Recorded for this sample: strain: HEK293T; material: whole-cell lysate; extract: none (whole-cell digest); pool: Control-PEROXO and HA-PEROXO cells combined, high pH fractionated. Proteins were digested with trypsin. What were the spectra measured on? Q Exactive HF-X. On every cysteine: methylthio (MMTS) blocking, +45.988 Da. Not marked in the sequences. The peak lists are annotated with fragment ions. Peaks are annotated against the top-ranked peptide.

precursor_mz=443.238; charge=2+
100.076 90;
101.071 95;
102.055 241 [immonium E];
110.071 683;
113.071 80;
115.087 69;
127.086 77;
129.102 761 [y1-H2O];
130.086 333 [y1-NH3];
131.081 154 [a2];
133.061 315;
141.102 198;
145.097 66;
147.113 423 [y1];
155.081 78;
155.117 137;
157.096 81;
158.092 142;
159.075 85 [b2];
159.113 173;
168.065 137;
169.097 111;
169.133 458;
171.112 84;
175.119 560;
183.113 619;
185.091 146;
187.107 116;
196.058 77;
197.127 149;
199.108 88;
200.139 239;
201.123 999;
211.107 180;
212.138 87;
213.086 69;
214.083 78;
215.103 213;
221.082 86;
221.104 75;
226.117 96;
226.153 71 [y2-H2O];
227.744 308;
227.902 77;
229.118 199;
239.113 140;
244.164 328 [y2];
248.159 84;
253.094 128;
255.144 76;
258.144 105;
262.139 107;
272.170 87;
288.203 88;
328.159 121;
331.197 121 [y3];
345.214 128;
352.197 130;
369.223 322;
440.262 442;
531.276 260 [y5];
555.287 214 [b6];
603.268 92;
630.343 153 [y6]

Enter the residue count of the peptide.
9 amino acid residues.

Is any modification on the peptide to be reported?
Modifications to report: none.

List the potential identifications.
ASPVAESPK
Certainty: confident

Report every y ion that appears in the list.
y1, y2, y3, y5 and y6.